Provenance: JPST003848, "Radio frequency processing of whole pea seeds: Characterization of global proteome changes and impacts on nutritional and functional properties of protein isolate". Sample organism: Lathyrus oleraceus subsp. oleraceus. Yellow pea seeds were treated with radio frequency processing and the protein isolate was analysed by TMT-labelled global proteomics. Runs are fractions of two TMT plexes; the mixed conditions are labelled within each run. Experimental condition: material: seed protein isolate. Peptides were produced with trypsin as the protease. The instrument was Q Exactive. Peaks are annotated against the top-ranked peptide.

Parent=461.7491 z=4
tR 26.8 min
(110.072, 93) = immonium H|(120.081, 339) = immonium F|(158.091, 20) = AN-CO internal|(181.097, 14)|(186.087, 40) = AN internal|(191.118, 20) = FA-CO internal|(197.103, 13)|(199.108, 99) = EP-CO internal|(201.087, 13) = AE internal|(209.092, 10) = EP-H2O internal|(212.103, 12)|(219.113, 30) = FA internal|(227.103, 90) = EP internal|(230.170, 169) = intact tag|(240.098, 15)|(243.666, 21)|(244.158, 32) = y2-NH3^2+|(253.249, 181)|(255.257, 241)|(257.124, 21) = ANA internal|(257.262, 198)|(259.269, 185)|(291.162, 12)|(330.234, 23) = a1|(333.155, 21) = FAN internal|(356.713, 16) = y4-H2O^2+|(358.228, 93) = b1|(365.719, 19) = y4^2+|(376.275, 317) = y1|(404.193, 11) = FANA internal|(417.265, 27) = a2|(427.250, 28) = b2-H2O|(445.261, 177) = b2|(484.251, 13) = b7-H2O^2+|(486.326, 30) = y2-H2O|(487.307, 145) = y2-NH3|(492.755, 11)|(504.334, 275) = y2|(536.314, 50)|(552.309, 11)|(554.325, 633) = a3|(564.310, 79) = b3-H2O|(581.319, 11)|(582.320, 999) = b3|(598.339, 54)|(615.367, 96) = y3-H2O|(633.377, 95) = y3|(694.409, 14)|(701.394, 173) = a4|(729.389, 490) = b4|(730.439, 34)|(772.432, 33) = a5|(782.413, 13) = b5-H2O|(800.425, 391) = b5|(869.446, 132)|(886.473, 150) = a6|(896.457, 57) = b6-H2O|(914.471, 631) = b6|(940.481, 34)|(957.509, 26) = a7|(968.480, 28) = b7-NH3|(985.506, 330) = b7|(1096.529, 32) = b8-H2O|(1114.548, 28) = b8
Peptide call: (+229.16)-QSHFANAEPEQK(+229.16)
Conf.: 99%
Next best: none in contention
Modified residues: a TMT 6/10/11-plex tag on the N-terminus and a TMT 6/10/11-plex tag on K12; Error: +2.3 ppm; Backbone bonds with an ion: 11 of 11; From protein: Convicilin (cvc, Q9M3X6); Location: 583-594; Organism: Pisum sativum